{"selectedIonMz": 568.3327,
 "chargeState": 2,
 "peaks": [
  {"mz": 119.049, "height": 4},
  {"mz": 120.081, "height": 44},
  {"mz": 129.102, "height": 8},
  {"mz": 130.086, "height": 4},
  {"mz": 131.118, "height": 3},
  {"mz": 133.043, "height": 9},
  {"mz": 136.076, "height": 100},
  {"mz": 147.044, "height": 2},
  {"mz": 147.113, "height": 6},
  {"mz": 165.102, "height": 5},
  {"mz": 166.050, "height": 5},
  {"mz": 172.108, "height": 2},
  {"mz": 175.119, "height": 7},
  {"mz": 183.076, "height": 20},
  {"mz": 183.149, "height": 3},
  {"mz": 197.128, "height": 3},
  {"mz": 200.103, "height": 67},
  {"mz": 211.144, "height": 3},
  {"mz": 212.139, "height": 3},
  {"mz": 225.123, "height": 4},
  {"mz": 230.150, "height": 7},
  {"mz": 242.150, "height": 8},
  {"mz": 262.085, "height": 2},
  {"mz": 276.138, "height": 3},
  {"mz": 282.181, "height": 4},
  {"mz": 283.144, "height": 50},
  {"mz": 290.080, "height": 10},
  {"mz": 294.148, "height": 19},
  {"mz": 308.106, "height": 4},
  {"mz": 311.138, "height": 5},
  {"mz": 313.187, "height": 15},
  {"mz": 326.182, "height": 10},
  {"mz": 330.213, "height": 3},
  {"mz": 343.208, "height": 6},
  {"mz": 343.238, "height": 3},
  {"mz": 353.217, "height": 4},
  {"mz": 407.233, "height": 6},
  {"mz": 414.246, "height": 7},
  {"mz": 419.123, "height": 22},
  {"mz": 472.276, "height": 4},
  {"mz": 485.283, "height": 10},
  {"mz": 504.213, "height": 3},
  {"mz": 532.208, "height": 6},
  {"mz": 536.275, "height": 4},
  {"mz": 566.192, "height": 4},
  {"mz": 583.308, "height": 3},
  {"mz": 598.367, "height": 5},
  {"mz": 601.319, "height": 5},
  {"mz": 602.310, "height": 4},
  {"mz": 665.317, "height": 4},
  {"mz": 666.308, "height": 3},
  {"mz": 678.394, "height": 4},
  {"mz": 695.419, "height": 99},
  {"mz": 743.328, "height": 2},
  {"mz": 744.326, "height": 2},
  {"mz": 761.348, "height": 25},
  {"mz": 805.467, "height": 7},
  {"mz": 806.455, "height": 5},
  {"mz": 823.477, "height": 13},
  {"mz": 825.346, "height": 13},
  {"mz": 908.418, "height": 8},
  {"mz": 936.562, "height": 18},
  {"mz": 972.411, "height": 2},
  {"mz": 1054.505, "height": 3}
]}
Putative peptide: AQLQPLAAPAR (0.99)
Modifications: none; Chemical formula: C50H86N16O14; Calculated mass: 1134.6509 Da; Explained intensity: 40%; Bonds covered: 8 of 10; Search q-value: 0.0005; From protein: SFRICE_000112 (SFRICE_000112, A0A2H1VZ07); Taxon: Spodoptera frugiperda; Order taken from the database: A1-Q2, P9-A10
Fragment annotation:
  172.108 a2
  175.119 y1
  183.076 b2-NH3
  200.103 b2
  282.181 int. PLA
  313.187 b3
  326.182 y3-NH3
  343.208 y3
  353.217 int. PLAA
  414.246 y4
  485.283 y5
  598.367 y6
  678.394 y7-NH3
  695.419 y7
  806.455 y8-NH3
  823.477 y8
  936.562 y9

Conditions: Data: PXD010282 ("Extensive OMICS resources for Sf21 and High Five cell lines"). Species in the dataset: Spodoptera frugiperda and Trichoplusia ni. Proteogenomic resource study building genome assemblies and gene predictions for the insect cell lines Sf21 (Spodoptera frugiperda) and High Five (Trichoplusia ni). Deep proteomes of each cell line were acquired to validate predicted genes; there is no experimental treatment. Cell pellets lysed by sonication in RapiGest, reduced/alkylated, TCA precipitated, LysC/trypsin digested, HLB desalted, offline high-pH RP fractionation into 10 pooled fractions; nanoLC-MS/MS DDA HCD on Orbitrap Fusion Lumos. Enzymatic digestion was performed using trypsin. Fragment peaks have been charge-reduced to 1+ wherever their charge could be determined.